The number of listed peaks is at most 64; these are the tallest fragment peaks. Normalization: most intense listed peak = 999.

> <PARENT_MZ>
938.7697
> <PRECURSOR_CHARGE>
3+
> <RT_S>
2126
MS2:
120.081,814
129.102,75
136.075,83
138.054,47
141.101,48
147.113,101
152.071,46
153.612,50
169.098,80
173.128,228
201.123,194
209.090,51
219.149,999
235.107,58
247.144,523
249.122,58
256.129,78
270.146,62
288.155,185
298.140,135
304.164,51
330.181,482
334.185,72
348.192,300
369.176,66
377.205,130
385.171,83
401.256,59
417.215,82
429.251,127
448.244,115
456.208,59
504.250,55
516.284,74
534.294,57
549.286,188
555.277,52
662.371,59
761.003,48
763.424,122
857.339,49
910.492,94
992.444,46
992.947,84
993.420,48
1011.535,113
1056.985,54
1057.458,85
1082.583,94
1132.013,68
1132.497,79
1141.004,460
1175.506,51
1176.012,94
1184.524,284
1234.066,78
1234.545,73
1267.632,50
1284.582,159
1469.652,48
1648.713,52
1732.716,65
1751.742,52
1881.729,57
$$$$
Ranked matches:
  FVTVSPAEAYTDEDGQATFTITATEK plus a sodium ion in place of a proton (+21.982 Da), site not determined (0.90)
From protein: Big-1 domain-containing protein (BIY37_01210, A0A1V6M312)
Residues: 11-36
Taxon: Candidatus Brocadia
Assignments: immonium F 120.081; y1-18 129.102; immonium Y 136.075; int PA-28 141.101; y1 147.113; int PA 169.098; int VT-28 173.128; int VT 201.123; a2 219.149; int AY 235.107; b2 247.144; int TF 249.122; int SPA 256.129; int TVS-18 270.146; int TVS 288.155; int PAE 298.140; b3-18 330.181; b3 348.192; int PAEA 369.176; y3 377.205; int SPAE 385.171; b4-18 429.251; y4 448.244; b5-18 516.284; b5 534.294; y5 549.286; y6 662.371; y7 763.424; y8 910.492; y18^2+ 992.444; y18^2+ isotope 992.947; y9 1011.535; y19^2+ 1056.985; y10 1082.583; y21-18^2+ 1132.013; y21-17^2+ 1132.497; y21^2+ 1141.004; y22-18^2+ 1175.506; y22-17^2+ 1176.012; y22^2+ 1184.524; y23^2+ 1234.066; y12 1267.632; y24^2+ 1284.582; y15 1648.713; b16 1732.716

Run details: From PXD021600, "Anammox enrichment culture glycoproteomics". Species listed for the study: Candidatus Kuenenia stuttgartensis and Candidatus Brocadia sapporoensis. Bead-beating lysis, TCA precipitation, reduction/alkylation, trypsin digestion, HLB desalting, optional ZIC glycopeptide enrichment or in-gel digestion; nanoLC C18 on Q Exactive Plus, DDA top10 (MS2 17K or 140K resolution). The sample: material: enrichment culture biomass. The proteins had been digested by trypsin. Fragmentation technique: HCD.